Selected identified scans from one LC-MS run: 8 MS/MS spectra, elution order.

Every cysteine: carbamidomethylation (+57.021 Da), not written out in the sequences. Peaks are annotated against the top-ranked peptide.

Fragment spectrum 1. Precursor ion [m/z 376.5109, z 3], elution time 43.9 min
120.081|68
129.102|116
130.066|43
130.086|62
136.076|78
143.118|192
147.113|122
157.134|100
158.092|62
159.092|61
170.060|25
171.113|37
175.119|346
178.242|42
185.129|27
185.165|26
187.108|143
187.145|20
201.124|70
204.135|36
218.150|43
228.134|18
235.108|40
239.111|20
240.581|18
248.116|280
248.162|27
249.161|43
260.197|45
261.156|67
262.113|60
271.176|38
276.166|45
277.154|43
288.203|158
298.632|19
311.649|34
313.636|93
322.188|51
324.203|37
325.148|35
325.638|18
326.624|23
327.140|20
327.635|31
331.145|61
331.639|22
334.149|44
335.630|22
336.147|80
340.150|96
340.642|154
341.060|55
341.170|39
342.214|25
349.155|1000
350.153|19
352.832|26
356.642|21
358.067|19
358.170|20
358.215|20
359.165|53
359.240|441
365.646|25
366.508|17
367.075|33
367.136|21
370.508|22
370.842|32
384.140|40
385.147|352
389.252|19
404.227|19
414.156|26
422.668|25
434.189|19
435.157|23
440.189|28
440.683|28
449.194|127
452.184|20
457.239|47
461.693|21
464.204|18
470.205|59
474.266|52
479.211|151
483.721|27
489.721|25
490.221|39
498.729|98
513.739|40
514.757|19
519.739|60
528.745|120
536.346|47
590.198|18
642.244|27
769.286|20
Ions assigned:
m/z 175.119: y1+
m/z 288.203: y2+
m/z 359.240: y3+
m/z 365.646: y6++
m/z 422.668: y7++
m/z 479.211: y8++
m/z 528.745: y9++
m/z 352.832: y9+++
m/z 171.113: b2+
m/z 769.286: b7+
m/z 158.092: y1-NH3+
m/z 271.176: y2-NH3+
m/z 342.214: y3-NH3+
m/z 356.642: y6-H2O++
m/z 414.156: y7-NH3++
m/z 470.205: y8-H2O++
m/z 519.739: y9-H2O++
m/z 143.118: a2+
m/z 370.508: precursor-H2O+++
Top hit: AVINSMDAIR + a calcium ion in place of two protons (+37.947 Da) (site open)
ID confidence: 0.90

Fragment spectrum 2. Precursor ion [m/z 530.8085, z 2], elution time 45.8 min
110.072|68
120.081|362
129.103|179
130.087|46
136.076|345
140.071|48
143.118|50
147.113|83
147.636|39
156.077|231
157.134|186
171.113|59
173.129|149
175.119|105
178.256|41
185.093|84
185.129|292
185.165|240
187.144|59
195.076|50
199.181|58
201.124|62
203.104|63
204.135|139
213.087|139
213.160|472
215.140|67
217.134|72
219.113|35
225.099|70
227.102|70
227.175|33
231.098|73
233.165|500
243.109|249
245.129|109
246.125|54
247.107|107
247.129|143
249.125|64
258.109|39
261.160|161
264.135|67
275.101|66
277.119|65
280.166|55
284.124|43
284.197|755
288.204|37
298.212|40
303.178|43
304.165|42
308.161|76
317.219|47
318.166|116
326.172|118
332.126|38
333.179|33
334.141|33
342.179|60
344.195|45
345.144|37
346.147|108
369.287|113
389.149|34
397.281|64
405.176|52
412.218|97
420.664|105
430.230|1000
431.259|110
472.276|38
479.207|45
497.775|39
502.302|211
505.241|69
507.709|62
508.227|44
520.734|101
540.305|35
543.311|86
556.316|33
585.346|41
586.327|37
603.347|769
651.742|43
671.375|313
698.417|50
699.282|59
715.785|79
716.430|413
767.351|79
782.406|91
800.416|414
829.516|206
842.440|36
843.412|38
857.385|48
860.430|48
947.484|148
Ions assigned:
m/z 147.113: y1+
m/z 317.219: y3+
m/z 431.259: y4+
m/z 502.302: y5+
m/z 603.347: y6+
m/z 716.430: y7+
m/z 829.516: y8+
m/z 231.098: b2+
m/z 800.416: b8+
m/z 129.103: y1-H2O+
m/z 130.087: y1-NH3+
m/z 698.417: y7-H2O+
m/z 213.087: b2-H2O+
m/z 326.172: b3-H2O+
m/z 540.305: b5-H2O+
m/z 782.406: b8-H2O+
m/z 203.104: a2+
m/z 243.109: ANG internal
Top hit: ETLLTANGLK picked at isotope +1
ID confidence: 0.99

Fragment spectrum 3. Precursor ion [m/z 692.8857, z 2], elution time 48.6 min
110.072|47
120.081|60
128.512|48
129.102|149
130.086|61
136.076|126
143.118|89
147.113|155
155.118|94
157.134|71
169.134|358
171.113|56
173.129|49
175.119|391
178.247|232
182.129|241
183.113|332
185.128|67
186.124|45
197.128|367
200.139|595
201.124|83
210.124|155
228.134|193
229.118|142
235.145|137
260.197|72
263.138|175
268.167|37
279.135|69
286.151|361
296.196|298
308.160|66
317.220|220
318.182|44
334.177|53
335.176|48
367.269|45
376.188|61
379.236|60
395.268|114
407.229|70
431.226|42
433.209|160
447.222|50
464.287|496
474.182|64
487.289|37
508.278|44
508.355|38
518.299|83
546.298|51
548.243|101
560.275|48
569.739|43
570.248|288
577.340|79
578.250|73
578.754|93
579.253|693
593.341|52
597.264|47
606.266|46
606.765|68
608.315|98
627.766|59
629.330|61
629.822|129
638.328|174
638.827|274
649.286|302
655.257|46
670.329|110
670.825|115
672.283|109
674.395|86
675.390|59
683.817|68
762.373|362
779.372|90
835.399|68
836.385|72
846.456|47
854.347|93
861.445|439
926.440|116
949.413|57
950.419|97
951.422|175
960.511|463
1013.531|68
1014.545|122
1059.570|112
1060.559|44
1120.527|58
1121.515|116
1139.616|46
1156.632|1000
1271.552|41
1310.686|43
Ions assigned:
m/z 175.119: y1+
m/z 548.243: y5+
m/z 649.286: y6+
m/z 762.373: y7+
m/z 861.445: y8+
m/z 431.226: y8++
m/z 960.511: y9+
m/z 1059.570: y10+
m/z 1156.632: y11+
m/z 228.134: b2+
m/z 1139.616: y11-NH3+
m/z 210.124: b2-H2O+
m/z 308.160: b3-NH3+
m/z 407.229: b4-NH3+
m/z 200.139: a2+
m/z 296.196: VPV internal
m/z 395.268: VPVV internal
Top hit: QVPVVVLTSNGDR picked at isotope +1
ID confidence: 0.99

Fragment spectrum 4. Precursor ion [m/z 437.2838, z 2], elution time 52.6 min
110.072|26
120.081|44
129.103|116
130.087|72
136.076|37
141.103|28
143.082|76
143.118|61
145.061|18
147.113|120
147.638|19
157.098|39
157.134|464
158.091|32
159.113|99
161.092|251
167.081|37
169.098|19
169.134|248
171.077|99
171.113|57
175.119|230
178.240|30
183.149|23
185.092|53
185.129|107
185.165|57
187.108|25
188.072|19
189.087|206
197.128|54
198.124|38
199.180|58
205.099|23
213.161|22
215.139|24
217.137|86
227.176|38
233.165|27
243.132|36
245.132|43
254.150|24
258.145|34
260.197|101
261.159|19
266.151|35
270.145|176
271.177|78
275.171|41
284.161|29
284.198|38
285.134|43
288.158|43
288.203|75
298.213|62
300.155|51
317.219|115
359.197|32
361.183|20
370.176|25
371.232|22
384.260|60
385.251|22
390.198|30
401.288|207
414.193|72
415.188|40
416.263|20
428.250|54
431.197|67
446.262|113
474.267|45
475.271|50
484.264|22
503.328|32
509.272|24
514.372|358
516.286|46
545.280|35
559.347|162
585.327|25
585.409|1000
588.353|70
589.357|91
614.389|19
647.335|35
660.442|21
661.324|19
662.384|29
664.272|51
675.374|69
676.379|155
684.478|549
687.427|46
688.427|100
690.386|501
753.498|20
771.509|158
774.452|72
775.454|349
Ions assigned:
m/z 175.119: y1+
m/z 288.203: y2+
m/z 401.288: y3+
m/z 514.372: y4+
m/z 585.409: y5+
m/z 684.478: y6+
m/z 771.509: y7+
m/z 189.087: b2+
m/z 288.158: b3+
m/z 359.197: b4+
m/z 158.091: y1-NH3+
m/z 271.177: y2-NH3+
m/z 384.260: y3-NH3+
m/z 753.498: y7-H2O+
m/z 171.077: b2-H2O+
m/z 270.145: b3-H2O+
m/z 161.092: a2+
m/z 258.145: SVA internal
m/z 284.198: VAI internal
m/z 298.213: AIL internal
m/z 371.232: SVAI internal
Top hit: TSVAILLR picked at isotope +1
ID confidence: 0.99

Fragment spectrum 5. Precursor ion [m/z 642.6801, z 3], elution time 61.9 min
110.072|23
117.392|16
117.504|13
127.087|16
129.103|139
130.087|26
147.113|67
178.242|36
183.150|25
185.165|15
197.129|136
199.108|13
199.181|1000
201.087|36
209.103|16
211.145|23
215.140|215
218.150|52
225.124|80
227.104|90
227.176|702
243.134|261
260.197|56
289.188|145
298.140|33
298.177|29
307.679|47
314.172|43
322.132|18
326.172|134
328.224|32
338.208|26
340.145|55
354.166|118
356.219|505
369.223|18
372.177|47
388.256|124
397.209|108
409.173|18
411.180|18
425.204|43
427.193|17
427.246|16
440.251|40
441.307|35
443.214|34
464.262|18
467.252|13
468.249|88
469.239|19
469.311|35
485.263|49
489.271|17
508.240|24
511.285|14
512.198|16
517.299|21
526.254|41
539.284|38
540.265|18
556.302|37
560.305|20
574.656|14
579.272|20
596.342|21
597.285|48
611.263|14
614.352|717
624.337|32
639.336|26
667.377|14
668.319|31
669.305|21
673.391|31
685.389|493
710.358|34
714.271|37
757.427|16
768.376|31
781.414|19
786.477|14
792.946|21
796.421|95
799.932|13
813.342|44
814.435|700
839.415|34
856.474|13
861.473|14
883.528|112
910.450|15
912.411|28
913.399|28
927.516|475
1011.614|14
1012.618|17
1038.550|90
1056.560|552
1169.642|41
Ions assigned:
m/z 147.113: y1+
m/z 260.197: y2+
m/z 489.271: y5+
m/z 560.305: y6+
m/z 673.391: y7+
m/z 786.477: y8+
m/z 883.528: y9+
m/z 1011.614: y10+
m/z 340.145: b3+
m/z 411.180: b4+
m/z 714.271: b7+
m/z 813.342: b8+
m/z 912.411: b9+
m/z 129.103: y1-H2O+
m/z 130.087: y1-NH3+
m/z 322.132: b3-H2O+
m/z 110.072: immonium H
m/z 1012.618: y10+ isotope
Top hit: AMHAGMDVVKPLLAGGDIK picked at isotope +3
ID confidence: 0.90

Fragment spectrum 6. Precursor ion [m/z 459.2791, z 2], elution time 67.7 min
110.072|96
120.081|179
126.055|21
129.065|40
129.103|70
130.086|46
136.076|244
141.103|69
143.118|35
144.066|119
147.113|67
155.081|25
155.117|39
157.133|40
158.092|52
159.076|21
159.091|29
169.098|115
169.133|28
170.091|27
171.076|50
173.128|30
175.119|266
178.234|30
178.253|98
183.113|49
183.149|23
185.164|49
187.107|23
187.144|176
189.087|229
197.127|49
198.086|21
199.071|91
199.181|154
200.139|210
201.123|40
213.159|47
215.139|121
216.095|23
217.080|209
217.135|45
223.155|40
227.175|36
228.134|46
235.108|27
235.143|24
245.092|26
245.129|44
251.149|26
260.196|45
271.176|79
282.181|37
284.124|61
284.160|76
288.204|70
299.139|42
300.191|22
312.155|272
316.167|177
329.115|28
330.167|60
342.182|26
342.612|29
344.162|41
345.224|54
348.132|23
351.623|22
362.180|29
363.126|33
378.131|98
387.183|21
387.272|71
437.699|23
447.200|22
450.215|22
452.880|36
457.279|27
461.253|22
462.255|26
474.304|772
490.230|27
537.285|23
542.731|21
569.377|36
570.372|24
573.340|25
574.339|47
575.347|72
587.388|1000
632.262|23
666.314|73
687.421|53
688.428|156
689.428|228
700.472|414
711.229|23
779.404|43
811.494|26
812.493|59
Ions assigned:
m/z 175.119: y1+
m/z 288.204: y2+
m/z 387.272: y3+
m/z 474.304: y4+
m/z 587.388: y5+
m/z 700.472: y6+
m/z 217.080: b2+
m/z 330.167: b3+
m/z 158.092: y1-NH3+
m/z 271.176: y2-NH3+
m/z 457.279: y4-NH3+
m/z 569.377: y5-H2O+
m/z 199.071: b2-H2O+
m/z 312.155: b3-H2O+
m/z 189.087: a2+
m/z 169.098: SV-H2O internal
m/z 173.128: IS-CO internal
m/z 183.113: IS-H2O internal
m/z 185.164: VL-CO internal
m/z 187.107: SV internal
m/z 187.144: TI-CO internal
m/z 197.127: TI-H2O internal
m/z 199.181: II-CO internal
m/z 201.123: IS internal
m/z 213.159: VL internal
m/z 215.139: TI internal
m/z 227.175: II internal
m/z 282.181: ISV-H2O internal
m/z 300.191: ISV internal
Top hit: DTIISVLR picked at isotope +1
ID confidence: 0.99

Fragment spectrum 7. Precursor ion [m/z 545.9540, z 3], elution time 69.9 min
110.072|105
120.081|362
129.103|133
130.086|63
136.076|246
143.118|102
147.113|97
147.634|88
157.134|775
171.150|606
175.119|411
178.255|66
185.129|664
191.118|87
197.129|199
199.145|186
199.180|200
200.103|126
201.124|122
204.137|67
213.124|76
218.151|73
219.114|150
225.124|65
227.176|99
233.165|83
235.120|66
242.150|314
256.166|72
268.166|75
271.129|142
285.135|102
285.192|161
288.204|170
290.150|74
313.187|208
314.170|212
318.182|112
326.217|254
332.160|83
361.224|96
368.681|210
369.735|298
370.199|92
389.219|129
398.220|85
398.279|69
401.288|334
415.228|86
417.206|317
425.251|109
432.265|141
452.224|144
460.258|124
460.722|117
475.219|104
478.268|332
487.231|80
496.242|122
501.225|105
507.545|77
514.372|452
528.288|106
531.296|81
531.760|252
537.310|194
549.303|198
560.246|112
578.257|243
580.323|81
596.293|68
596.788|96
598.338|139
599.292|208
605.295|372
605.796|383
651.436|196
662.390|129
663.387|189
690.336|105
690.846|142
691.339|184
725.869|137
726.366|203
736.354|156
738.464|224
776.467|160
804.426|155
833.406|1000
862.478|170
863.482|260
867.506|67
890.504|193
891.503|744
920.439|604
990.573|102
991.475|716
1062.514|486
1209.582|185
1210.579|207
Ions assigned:
m/z 175.119: y1+
m/z 452.224: y3+
m/z 599.292: y4+
m/z 736.354: y5+
m/z 368.681: y5++
m/z 833.406: y6+
m/z 417.206: y6++
m/z 920.439: y7+
m/z 460.722: y7++
m/z 991.475: y8+
m/z 496.242: y8++
m/z 1062.514: y9+
m/z 531.760: y9++
m/z 1209.582: y10+
m/z 605.295: y10++
m/z 725.869: y13++
m/z 185.129: b2+
m/z 256.166: b3+
m/z 313.187: b4+
m/z 487.231: y8-H2O++
m/z 596.293: y10-H2O++
m/z 157.134: a2+
m/z 285.192: a4+
m/z 191.118: FA-CO internal
m/z 200.103: AAG internal
m/z 219.114: FA internal
m/z 235.120: PH internal
m/z 242.150: AGL internal
m/z 285.135: HF internal
m/z 290.150: FAA internal
m/z 318.182: GLF internal
m/z 389.219: AGLF internal
m/z 110.072: immonium H
m/z 120.081: immonium F
m/z 136.076: immonium Y
m/z 605.796: y10++ isotope
m/z 726.366: y13++ isotope
m/z 1210.579: y10+ isotope
Top hit: LAAGLFAASPHFNYR picked at isotope +1
ID confidence: 0.99

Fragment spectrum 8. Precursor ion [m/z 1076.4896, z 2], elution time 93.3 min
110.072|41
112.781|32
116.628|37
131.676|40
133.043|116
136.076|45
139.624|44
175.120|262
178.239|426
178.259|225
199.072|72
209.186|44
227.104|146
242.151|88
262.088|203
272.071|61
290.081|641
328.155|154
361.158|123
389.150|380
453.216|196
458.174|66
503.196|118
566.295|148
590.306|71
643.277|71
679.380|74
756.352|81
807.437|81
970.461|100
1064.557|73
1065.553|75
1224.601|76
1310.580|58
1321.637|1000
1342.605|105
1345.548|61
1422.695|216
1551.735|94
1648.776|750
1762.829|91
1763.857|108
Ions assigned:
m/z 175.120: y1+
m/z 453.216: y3+
m/z 566.295: y4+
m/z 679.380: y5+
m/z 807.437: y6+
m/z 1064.557: y8+
m/z 1224.601: y9+
m/z 1321.637: y10+
m/z 1422.695: y11+
m/z 1551.735: y12+
m/z 1648.776: y13+
m/z 1762.829: y14+
m/z 290.081: b2+
m/z 389.150: b3+
m/z 503.196: b4+
m/z 272.071: b2-H2O+
m/z 133.043: a1+
m/z 262.088: a2+
m/z 361.158: a3+
m/z 227.104: PE internal
m/z 242.151: QL internal
m/z 756.352: PCAWQL internal
m/z 136.076: immonium Y
m/z 1065.553: y8+ isotope
Top hit: CEVNPETPCAWQLIYDR picked at isotope +1
ID confidence: 0.99

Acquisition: Taxonomy: Moorella thermoacetica ATCC 39073. Sample details: strain: ATCC 39073. The proteins underwent trypsin digestion. Instrument = Orbitrap Fusion Lumos; fragmentation = HCD.